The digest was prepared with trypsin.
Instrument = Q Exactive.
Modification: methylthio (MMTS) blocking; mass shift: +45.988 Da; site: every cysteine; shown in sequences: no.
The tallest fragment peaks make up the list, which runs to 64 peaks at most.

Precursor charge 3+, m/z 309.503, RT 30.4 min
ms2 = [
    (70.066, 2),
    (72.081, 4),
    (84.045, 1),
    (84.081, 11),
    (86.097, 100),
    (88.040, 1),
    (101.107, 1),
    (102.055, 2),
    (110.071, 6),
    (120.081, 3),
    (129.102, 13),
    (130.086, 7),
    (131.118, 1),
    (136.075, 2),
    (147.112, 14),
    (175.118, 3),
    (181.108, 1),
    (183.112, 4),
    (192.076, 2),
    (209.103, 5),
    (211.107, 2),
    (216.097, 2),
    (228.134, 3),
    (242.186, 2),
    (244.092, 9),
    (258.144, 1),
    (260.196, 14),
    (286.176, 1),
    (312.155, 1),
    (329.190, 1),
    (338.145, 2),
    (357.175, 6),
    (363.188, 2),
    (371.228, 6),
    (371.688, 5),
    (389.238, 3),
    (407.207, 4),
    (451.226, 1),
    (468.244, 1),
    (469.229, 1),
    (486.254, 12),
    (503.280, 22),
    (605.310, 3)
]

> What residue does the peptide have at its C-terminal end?
Lysine, i.e. K.

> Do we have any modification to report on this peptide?
Negative.

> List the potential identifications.
#1 LAHELSEK (0.98)

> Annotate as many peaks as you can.
immonium E-18: 84.045
immonium K-17: 84.081
immonium L/I: 86.097
immonium K: 101.107
immonium E: 102.055
immonium H: 110.071
y1-18: 129.102
y1-17: 130.086
y1: 147.112
internal AH-28: 181.108
internal AH: 209.103
y2-18: 258.144
internal AHE: 338.145
y3: 363.188
y6^2+: 371.688
y7^2+: 407.207
b4: 451.226
y5: 605.310